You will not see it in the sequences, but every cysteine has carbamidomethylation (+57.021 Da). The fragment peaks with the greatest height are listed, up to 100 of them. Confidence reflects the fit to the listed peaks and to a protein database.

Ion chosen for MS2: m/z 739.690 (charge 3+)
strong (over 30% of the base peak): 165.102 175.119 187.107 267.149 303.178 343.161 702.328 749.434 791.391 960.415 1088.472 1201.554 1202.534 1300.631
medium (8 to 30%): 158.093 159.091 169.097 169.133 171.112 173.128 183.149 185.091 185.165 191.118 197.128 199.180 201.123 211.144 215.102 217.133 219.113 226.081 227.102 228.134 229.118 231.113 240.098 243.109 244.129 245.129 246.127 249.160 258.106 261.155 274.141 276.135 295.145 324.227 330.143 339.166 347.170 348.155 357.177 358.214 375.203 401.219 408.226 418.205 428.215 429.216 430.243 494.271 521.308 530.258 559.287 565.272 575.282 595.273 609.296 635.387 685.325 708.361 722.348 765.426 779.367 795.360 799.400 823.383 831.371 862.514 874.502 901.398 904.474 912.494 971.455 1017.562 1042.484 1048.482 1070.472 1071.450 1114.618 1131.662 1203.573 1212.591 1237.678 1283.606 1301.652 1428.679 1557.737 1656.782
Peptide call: DVQFAVEQVLQEEHFDAGR
ID confidence: confident
Lower-ranked matches: -
Modifications: none
Elemental formula: C97H145N27O33
Calculated monoisotopic mass: 2216.0498 Da
Backbone bonds with an ion: 15 of 18
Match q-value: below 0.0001
Order not shown by the fragments: D1-V2, F4-A5, A17-G18
Marked peaks: 175.12 y(1); 303.18 y(3); 418.21 y(4); 565.27 y(5); 702.33 y(6); 831.37 y(7); 960.42 y(8); 1088.47 y(9); 1201.55 y(10); 1300.63 y(11); 1428.68 y(12); 1557.74 y(13); 779.37 y(13)²⁺; 1656.78 y(14); 215.10 b(2); 343.16 b(3); 158.09 y(1)-NH3; 1070.47 y(9)-H2O; 1071.45 y(9)-NH3; 1283.61 y(11)-NH3; 187.11 a(2); 339.17 VEQ-H2O internal; 347.17 QFA internal; 357.18 VEQ internal; 375.20 VQF internal; 428.22 AVEQ internal

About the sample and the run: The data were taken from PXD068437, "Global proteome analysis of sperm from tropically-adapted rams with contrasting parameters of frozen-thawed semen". Taxonomy: Ovis aries. Conditions of this sample: strain: hair sheep. Enzyme: trypsin. The instrument used was Q Exactive Plus.